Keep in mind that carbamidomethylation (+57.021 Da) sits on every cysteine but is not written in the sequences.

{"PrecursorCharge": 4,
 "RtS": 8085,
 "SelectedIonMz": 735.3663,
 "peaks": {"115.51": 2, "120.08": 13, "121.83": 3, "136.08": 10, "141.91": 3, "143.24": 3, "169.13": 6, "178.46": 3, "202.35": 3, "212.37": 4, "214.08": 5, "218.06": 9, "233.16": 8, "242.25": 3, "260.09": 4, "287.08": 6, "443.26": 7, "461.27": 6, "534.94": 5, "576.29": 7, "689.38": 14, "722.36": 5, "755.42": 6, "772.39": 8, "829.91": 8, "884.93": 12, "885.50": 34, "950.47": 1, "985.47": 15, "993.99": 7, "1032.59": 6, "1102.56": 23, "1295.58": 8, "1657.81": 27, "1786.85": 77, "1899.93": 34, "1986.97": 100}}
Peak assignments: y4 = 461.27, y5 = 576.29, y6 = 689.38, y8 = 885.50, y8 2+ = 443.26, y10 = 1102.56, b10 = 1295.58, Imm-F = 120.08, Imm-Y = 136.08
Sequences that fit:
1. IQEELNYFEEIVSEIGCPVIDVSQK	90%
Error: +1.5 ppm | Matched intensity: 24% | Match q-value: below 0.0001 | Taxon: Staphylococcus aureus | Observed mass: 2937.436 Da

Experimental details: Sample from Staphylococcus aureus. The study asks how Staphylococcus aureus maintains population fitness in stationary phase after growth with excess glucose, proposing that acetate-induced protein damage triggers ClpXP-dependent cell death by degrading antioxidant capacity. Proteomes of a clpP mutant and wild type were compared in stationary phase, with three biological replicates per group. Proteins were digested with trypsin. Acquisition was done on Orbitrap Fusion Lumos.